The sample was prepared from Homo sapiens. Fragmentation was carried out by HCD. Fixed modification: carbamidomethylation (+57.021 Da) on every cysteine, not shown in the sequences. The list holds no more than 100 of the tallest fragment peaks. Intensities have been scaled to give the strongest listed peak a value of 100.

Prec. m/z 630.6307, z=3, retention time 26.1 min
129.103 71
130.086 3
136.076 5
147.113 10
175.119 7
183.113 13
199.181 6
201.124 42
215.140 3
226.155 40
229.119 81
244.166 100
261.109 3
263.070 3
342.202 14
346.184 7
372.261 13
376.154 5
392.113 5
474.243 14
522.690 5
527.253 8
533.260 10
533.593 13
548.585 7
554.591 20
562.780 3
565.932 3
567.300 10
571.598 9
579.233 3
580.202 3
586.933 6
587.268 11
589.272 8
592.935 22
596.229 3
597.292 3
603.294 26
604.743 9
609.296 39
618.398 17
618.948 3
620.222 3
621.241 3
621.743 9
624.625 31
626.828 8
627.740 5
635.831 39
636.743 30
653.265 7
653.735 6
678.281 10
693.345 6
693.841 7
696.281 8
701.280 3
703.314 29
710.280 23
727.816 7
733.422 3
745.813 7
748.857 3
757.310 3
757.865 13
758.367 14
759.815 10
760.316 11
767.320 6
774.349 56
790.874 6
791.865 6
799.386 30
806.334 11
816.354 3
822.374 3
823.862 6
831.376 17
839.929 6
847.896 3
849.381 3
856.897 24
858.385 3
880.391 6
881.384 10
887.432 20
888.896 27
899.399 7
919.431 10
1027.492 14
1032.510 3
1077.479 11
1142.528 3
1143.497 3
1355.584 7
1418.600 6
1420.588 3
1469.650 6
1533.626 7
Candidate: LDM(+15.99)EDHRDEDFVKPK (very high, 99%)
Modified residues: oxidation on M3
Formula: C80H124N22O29S
Calculated monoisotopic mass: 1888.8625 Da
Precursor mass error: +4.1 ppm
Bond coverage: 12 of 14
Protein's organism: Homo sapiens
Precursor neutral mass: 1888.870 Da
Residues the ladder does not order: R7-E9
Marked peaks:
129.103 → y1-H2O+
130.086 → y1-NH3+
147.113 → y1+
201.124 → a2+
226.155 → y2-H2O+
229.119 → b2+
244.166 → y2+
372.261 → y3+
376.154 → b3+
392.113 → DM(+15.99)E internal
554.591 → y13+++
567.300 → y9++
579.233 → b9++
592.935 → y14+++
609.296 → parent-CH4SO+++
618.398 → y5+
620.222 → b5+
624.625 → parent-H2O+++
626.828 → y10-H2O++
627.740 → b10-H2O++
635.831 → y10++
636.743 → b10++
693.345 → y11++
693.841 → y11++ 13C
710.280 → b11++
733.422 → y6+
748.857 → y12-H2O++
757.865 → y12++
758.367 → y12++ 13C
759.815 → b12++
760.316 → b12++ 13C
799.386 → y13-CH4SO++
822.374 → y13-H2O++
823.862 → b13++
831.376 → y13++
849.381 → b7-CH4SO+
856.897 → y14-CH4SO++
880.391 → y14-NH3++
888.896 → y14++